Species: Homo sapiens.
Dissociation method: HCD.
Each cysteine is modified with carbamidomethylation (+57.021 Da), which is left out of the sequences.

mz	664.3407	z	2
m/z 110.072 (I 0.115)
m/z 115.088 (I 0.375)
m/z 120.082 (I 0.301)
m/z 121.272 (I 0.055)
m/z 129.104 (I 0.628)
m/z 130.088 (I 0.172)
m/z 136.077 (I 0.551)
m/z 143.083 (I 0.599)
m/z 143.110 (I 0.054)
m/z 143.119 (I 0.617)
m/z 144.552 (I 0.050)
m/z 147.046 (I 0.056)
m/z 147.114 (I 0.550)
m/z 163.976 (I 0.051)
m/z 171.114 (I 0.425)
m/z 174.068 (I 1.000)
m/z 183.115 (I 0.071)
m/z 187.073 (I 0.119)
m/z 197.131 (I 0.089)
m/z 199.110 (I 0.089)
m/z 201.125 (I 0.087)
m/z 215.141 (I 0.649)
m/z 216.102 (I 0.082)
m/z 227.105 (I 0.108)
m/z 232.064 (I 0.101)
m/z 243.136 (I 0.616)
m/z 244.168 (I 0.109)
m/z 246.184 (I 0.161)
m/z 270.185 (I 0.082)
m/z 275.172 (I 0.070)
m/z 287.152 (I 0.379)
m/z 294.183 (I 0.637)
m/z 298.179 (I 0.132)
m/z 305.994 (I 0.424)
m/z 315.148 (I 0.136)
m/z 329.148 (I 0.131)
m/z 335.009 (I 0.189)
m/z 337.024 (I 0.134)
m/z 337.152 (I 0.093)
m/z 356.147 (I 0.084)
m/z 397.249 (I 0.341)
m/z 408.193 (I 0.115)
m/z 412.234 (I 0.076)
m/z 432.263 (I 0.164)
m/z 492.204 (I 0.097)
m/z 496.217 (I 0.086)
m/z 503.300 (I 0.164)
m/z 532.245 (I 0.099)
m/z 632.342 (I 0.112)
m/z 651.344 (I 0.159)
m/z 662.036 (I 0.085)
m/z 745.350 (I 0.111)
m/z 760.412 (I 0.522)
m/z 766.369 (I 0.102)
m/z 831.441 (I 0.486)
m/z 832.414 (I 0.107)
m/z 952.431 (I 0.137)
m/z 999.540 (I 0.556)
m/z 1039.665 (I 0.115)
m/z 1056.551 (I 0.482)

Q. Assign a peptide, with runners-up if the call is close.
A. AAEGPAAQEAWVK - secure

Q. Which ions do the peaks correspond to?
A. [(115.088, "a2"), (129.104, "y1-H2O"), (130.088, "y1-NH3"), (143.083, "b2"), (147.114, "y1"), (246.184, "y2"), (329.148, "b4"), (408.193, "b5-H2O"), (432.263, "y3"), (503.300, "y4"), (632.342, "y5"), (760.412, "y6"), (831.441, "y7"), (999.540, "y9"), (1056.551, "y10")]

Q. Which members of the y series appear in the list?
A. y1, y2, y3, y4, y5, y6, y7, y9 and y10.